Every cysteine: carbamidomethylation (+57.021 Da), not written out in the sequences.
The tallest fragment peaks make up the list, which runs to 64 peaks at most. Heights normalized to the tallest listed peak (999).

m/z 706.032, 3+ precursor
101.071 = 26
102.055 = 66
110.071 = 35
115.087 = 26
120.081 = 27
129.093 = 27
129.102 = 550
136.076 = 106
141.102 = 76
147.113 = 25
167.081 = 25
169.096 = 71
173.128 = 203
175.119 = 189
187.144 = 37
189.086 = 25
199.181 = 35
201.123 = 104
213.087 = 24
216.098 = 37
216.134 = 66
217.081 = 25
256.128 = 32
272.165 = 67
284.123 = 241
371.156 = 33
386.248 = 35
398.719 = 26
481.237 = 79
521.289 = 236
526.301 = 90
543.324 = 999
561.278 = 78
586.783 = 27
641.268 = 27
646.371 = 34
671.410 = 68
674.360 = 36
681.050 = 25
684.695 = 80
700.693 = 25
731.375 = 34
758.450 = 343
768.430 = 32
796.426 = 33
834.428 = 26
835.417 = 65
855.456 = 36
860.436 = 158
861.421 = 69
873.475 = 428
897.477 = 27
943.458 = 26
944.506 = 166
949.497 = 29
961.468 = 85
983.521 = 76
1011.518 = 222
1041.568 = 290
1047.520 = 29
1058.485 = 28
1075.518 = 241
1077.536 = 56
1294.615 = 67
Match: TGRVM(ox)LGETNPADSKPGTIR, probability 99%
Calculated mass: 2115.0743 Da; Share of listed intensity explained: 72%
Fragment matches:
- 175.12: y1
- 543.32: y5
- 272.17: y5++
- 671.41: y6
- 758.45: y7
- 873.48: y8
- 944.51: y9
- 1041.57: y10
- 521.29: y10++
- 561.28: b5
- 674.36: b6
- 731.38: b7
- 860.44: b8
- 961.47: b9
- 481.24: b9++
- 1075.52: b10
- 586.78: b11++
- 526.30: y5-NH3
- 855.46: y8-H2O
- 796.43: b8-CH4SO
- 897.48: b9-CH4SO
- 943.46: b9-H2O
- 1011.52: b10-CH4SO
- 1058.49: b10-NH3
- 646.37: a6
- 1047.52: a10
- 684.70: precursor-CH4SO+++
- 141.10: internal PA-CO
- 169.10: internal PA
- 216.10: internal TN
- 216.13: internal SK
- 256.13: internal PGT
- 284.12: internal PAD
- 371.16: internal PADS
- 102.06: Imm-E

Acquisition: The sample was obtained from Homo sapiens. The proteins underwent trypsin digestion. Dissociation method: HCD.